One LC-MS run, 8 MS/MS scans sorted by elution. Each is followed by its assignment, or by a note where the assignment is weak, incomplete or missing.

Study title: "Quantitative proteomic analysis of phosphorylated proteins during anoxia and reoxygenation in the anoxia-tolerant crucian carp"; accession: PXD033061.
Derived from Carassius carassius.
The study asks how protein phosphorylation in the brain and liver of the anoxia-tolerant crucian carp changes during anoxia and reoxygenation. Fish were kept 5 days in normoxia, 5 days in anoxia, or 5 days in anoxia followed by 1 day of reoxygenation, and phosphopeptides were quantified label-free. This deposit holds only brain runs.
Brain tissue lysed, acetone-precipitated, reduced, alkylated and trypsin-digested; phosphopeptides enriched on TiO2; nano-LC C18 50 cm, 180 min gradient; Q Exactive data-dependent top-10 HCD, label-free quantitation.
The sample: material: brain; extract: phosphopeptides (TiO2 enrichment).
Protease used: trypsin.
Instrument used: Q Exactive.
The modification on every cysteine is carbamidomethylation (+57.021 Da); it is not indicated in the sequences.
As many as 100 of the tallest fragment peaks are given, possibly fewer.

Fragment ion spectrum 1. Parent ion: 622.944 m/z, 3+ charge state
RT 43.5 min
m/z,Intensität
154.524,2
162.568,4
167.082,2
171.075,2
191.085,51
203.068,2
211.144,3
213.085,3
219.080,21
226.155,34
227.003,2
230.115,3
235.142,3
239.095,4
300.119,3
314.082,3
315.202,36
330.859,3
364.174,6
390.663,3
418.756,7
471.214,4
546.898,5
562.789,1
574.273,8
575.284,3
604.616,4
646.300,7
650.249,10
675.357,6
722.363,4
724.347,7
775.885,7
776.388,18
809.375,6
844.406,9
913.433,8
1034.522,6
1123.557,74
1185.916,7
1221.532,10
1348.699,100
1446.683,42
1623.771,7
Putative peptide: SMSDPKPLS[Phospho]PTSEDPAK, fairly high
Bonds covered: 5 of 16
Marked peaks: 1348.70 [y13-H3PO4] | 1123.56 [b11-H3PO4] | 191.09 [a2] | 1446.68 [y13] | 315.20 [y3] | 226.16 [int PK] | 219.08 [b2] | 1221.53 [b11] | 844.41 [y8] | 913.43 [y9-H3PO4] | 646.30 [y6] | 775.89 [y15-H3PO4²⁺] | 300.12 [int SDP] | 211.14 [int PL] | 213.09 [int DP] | 203.07 [int SD]

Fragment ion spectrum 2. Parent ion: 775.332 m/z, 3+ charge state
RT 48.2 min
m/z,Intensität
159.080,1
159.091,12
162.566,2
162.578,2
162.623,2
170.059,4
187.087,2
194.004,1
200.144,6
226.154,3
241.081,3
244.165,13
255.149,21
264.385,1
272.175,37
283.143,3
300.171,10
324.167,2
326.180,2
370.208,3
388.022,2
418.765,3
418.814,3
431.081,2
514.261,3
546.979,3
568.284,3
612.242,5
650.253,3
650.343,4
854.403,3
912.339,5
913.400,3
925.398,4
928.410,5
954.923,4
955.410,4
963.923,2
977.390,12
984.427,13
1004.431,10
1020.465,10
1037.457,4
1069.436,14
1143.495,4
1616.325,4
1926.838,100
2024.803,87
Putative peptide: WLAAGRPDESAEEGQDGSGS[Phospho]PK, medium; else WLAAGRPDESAEEGQDGS[Phospho]GSPK, very low
Marked peaks for the first candidate: 1926.84 [y20-H3PO4] | 2024.80 [y20] | 272.18 [a2] | 1069.44 [y21²⁺] | 244.17 [y2] | 977.39 [y19²⁺] | 159.09 [imm(W)] | 300.17 [b2] | 1020.47 [y21-H3PO4²⁺] | 912.34 [y9] | 928.41 [y19-H3PO4²⁺] | 612.24 [y6] | 1143.50 [y12-H3PO4] | 514.26 [y6-H3PO4] | 226.15 [y2-H2O] | 370.21 [y4-H3PO4] | 963.92 [y20-H3PO4²⁺]

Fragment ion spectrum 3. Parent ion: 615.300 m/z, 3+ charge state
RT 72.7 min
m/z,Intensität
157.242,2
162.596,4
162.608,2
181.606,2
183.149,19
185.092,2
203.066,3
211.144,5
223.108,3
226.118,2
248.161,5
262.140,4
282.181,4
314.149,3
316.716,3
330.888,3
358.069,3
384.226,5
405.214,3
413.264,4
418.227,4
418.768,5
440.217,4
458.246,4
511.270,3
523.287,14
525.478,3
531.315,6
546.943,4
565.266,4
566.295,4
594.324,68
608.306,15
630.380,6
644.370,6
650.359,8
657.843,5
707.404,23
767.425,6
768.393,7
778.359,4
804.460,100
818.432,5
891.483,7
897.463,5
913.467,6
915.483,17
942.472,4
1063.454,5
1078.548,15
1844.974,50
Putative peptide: VDKQDS[Phospho]LSSPIAFQTK, medium; else VDKQDSLS[Phospho]SPIAFQTK, very low
Marked peaks for the first candidate: 804.46 [y7] | 594.32 [y5] | 707.40 [y6] | 183.15 [int PI-CO] | 523.29 [y4] | 768.39 [b7-H3PO4] | 891.48 [y8] | 248.16 [y2] | 211.14 [int PI] | 282.18 [int PIA] | 185.09 [int SP]

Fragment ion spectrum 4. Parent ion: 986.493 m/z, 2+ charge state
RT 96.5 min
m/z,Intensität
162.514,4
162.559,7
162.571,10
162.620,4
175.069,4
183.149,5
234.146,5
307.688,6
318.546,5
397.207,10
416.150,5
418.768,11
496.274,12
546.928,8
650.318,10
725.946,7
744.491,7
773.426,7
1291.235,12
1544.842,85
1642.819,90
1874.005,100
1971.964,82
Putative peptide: TLDPRVS[Phospho]VDSNLVVYSK, low; else TLDPRVSVDS[Phospho]NLVVYSK, very low
Marked peaks for the first candidate: 1642.82 [y14] | 1544.84 [y14-H3PO4] | 496.27 [y4] | 397.21 [y3] | 234.15 [y2]

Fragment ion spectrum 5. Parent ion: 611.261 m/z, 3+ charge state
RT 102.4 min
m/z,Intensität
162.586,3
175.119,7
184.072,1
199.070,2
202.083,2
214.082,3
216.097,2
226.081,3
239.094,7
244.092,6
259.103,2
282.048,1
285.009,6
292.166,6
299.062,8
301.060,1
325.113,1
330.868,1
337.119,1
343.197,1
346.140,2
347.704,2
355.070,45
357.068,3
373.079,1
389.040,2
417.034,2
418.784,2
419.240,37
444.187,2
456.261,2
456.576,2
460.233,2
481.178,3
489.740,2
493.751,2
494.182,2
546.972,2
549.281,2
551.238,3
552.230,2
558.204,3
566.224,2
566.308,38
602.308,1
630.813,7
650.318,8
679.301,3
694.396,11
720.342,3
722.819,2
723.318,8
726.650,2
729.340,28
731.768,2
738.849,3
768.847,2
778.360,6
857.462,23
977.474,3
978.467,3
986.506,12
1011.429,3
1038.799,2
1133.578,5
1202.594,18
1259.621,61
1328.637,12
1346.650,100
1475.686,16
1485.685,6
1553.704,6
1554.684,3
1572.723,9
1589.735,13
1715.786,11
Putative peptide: GSNESGS[Phospho]FEYKFPFR, high
Bonds covered: 10 of 14
Marked peaks: 1346.65 [y11-H3PO4] | 1259.62 [y10-H3PO4] | 566.31 [y4] | 419.24 [y3] | 857.46 [y6] | 1202.59 [y9-H3PO4] | 1475.69 [y12-H3PO4] | 1589.74 [y13-H3PO4] | 986.51 [y7] | 694.40 [y5] | 175.12 [y1] | 244.09 [int NE] | 292.17 [int YK] | 1133.58 [y8] | 226.08 [int NE-H2O] | 679.30 [y10²⁺] | 216.10 [int NE-CO] | 347.70 [y5²⁺] | 722.82 [y11²⁺] | 259.10 [b3] | 549.28 [y4-NH3] | 493.75 [y7²⁺] | 202.08 [int SN] | 184.07 [int SN-H2O]

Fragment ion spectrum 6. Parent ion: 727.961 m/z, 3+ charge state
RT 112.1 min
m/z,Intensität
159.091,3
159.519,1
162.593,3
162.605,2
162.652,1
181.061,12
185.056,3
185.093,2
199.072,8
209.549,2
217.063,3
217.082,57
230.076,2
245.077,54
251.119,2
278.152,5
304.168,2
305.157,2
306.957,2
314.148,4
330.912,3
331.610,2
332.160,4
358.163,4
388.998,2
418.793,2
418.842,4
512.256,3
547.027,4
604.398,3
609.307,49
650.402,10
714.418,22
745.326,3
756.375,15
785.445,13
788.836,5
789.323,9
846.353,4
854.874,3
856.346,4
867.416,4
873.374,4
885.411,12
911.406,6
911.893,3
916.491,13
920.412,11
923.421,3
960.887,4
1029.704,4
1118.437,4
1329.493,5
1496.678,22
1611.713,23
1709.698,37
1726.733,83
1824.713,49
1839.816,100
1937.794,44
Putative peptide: DELDDERS[Phospho]QEEFPSFMK, high
Bonds covered: 9 of 16
Marked peaks: 1839.82 [y15-H3PO4] | 1726.73 [y14-H3PO4] | 217.08 [a2] | 245.08 [b2] | 609.31 [y5] | 1824.71 [y14] | 1937.79 [y15] | 1709.70 [y13] | 1611.71 [y13-H3PO4] | 1496.68 [y12-H3PO4] | 756.38 [y6] | 885.41 [y7] | 920.41 [y15-H3PO4²⁺] | 789.32 [y12-NH3²⁺] | 788.84 [y12-H2O²⁺] | 278.15 [y2] | 873.37 [b7] | 846.35 [y13-H2O²⁺] | 314.15 [int FPS-H2O] | 332.16 [int FPS] | 856.35 [b7-NH3] | 867.42 [y7-H2O] | 358.16 [b3] | 960.89 [y15-NH3²⁺] | 512.26 [y4] | 305.16 [y5²⁺] | 185.09 [int PS]

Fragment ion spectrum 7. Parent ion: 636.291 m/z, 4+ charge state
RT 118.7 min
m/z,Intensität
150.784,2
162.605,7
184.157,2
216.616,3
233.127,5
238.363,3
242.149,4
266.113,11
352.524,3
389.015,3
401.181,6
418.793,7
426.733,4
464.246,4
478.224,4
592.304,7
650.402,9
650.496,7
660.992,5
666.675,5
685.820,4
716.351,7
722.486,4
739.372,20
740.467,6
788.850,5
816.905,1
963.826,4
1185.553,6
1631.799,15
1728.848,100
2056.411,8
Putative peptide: EGPYS[Phospho]SLPSLSHMSHIFQSTTR, low; else EGPYSS[Phospho]LPSLSHMSHIFQSTTR, very low; else EGPY[Phospho]SSLPSLSHMSHIFQSTTR, very low
Marked peaks for the first candidate: 1728.85 [y15] | 739.37 [y6] | 1631.80 [y14] | 266.11 [b3-H2O] | 592.30 [y5] | 464.25 [y4] | 426.73 [y7²⁺]

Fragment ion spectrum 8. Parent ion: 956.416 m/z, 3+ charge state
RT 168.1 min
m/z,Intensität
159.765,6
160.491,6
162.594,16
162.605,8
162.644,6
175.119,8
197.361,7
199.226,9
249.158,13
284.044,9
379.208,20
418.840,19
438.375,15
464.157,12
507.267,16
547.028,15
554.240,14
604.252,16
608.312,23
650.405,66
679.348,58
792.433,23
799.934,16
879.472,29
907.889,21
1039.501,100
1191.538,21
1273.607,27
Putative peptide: IYIDS[Phospho]PTNTSIS[Phospho]AASFCSLATQGFR, very low; else IYIDS[Phospho]PTNTS[Phospho]ISAASFCSLATQGFR, very low; else IYIDS[Phospho]PTNT[Phospho]SISAASFCSLATQGFR, very low; else IYIDS[Phospho]PT[Phospho]NTSISAASFCSLATQGFR, very low
Marked peaks for the first candidate: 1039.50 [y9] | 679.35 [y6] | 879.47 [y8] | 1273.61 [y11] | 608.31 [y5] | 792.43 [y7] | 379.21 [y3] | 507.27 [y4] | 249.16 [a2] | 175.12 [y1]